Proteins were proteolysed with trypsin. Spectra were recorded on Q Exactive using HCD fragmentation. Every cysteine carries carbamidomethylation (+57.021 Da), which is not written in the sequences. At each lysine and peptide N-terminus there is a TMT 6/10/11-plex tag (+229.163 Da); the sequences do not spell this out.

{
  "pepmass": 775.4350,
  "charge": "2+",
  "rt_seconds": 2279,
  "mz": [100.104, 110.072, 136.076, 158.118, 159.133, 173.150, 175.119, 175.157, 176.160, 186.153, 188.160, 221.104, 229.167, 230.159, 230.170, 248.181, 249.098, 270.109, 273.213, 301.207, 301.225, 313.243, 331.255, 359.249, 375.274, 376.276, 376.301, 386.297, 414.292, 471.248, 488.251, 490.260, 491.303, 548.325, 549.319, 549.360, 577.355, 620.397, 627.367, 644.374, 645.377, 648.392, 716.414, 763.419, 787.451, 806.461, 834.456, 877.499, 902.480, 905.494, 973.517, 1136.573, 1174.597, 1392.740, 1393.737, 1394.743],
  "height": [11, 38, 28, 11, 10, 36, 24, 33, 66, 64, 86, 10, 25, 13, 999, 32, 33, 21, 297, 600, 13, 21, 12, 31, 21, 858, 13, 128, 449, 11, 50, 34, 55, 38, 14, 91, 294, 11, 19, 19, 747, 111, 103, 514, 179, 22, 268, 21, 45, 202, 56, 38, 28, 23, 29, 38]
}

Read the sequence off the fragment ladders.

Precursor neutral mass is 1548.855 Da (m/z 775.4350, charge state 2+).

y ions, from the C-terminus, starting at water plus a proton (19.018):
y1 376.276: +357.258 = K(+229.16)
y2 491.303: +115.027 = D
y3 548.325: +57.022 = G
y4 645.377: +97.052 = P
y5 716.414: +71.037 = A
y6 787.451: +71.037 = A
y7 902.480: +115.029 = D
y8 973.517: +71.037 = A
y9 1136.573: +163.056 = Y
Beyond the last y ion, up to the whole peptide (MH+): 413.29 = tentatively A + L/I, after taking off the terminal +229.16, order unknown

The b series goes from the N-terminus, and its starting value is a proton (1.007):
b1 301.207: +300.200 = A with the terminal +229.16
b2 414.292: +113.085 = L/I
b3 577.355: +163.063 = Y
b4 648.392: +71.037 = A
b5 763.419: +115.027 = D
b6 834.456: +71.037 = A
b7 905.494: +71.038 = A
b? 1174.597: +269.103 = an open gap
Mass difference, last b ion to MH+ minus H2O: 357.26 = K(+229.16)

ALYADAAPGDK is the matched peptide, and its calculated mass is 1548.855 Da. The steps do not tell L from I, so the letters chosen there are not shown by the ladders.

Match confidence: 99%
Assigned peaks: 376.276 y1; 491.303 y2; 548.325 y3; 645.377 y4; 716.414 y5; 787.451 y6; 902.480 y7; 973.517 y8; 1136.573 y9; 301.207 b1; 414.292 b2; 577.355 b3; 648.392 b4; 763.419 b5; 834.456 b6; 905.494 b7; 1174.597 b10; 359.249 y1-NH3; 627.367 y4-H2O; 273.213 a1; 386.297 a2; 549.360 a3; 620.397 a4; 806.461 a6; 877.499 a7; 270.109 internal-PGD; 136.076 Y immonium; 230.170 cleaved tag